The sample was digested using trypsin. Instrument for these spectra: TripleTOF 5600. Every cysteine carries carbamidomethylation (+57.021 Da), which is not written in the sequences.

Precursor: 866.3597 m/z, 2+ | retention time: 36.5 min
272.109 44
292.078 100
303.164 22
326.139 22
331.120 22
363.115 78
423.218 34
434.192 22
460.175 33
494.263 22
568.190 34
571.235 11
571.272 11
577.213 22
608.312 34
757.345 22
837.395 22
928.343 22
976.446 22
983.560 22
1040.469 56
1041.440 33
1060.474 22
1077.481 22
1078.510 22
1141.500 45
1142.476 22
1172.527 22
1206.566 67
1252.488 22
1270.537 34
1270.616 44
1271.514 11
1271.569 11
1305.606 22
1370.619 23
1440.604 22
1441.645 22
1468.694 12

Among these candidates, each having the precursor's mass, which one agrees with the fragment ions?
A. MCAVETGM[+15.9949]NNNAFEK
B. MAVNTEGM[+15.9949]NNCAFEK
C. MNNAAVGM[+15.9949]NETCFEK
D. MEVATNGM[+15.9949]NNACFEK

Answer: A

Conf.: 99%
Ions assigned:
  292.078 b2
  363.115 b3
  423.218 y3
  494.263 y4
  608.312 y5
  976.446 y9-CH4SO
  1141.500 y10
  1270.537 y11
  1305.606 y12-CH4SO